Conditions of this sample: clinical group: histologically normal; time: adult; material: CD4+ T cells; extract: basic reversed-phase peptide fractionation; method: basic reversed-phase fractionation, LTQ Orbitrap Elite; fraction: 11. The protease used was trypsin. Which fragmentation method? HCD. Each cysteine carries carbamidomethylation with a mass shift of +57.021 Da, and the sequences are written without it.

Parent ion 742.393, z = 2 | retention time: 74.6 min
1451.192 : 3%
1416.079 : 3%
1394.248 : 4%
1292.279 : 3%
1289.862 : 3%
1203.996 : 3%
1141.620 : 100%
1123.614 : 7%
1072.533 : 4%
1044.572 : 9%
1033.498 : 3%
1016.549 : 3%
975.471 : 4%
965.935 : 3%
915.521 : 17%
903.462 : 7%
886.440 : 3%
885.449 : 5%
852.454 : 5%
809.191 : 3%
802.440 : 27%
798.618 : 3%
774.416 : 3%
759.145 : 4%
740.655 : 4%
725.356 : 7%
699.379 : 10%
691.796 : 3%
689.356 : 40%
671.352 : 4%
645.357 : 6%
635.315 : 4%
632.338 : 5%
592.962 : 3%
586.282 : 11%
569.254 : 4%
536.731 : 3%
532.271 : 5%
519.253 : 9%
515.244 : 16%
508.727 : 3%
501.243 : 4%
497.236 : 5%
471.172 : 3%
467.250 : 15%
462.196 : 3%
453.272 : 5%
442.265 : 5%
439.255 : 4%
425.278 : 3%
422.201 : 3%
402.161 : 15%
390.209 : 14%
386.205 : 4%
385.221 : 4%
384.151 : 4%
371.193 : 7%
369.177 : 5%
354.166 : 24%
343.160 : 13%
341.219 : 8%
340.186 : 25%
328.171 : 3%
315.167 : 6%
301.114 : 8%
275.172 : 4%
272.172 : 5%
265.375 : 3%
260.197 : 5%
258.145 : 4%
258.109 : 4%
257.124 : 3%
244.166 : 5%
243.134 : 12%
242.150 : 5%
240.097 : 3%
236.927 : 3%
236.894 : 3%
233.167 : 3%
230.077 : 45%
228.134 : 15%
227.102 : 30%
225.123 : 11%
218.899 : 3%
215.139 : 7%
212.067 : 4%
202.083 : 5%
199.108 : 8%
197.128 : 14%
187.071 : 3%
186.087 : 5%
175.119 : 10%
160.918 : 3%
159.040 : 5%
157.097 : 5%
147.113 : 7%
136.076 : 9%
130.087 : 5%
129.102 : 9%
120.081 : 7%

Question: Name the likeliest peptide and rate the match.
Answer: [+43.0058]-DALPELLGLEAGSR - near certain, 99%

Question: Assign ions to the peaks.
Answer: {"1141.620": "y11", "230.077": "b2", "689.356": "y7", "227.102": "internal PE", "802.440": "y8", "340.186": "internal LPE", "915.521": "y9", "390.209": "y4", "343.160": "b3", "243.134": "internal EL", "225.123": "internal EL-18", "175.119": "y1", "519.253": "y5", "1044.572": "y10", "199.108": "internal PE-28", "1123.614": "y11-18", "371.193": "internal GLEA", "215.139": "internal EL-28", "315.167": "a3", "202.083": "a2", "852.454": "b8", "632.338": "y6", "453.272": "internal LPEL", "159.040": "b1", "569.254": "b5", "671.352": "y7-18", "258.109": "internal EAG", "501.243": "y5-18", "212.067": "b2-18", "240.097": "internal EAG-18", "422.201": "b4-18"}

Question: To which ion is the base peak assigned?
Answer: Peak at m/z 1141.620, assigned y11: the last 11 residues (PELLGLEAGSR), charge 1+.

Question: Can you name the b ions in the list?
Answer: b1, b2, b3, b5 and b8.

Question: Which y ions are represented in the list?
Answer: y1, y4, y5, y6, y7, y8, y9, y10 and y11.

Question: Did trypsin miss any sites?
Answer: Missed cleavages: none.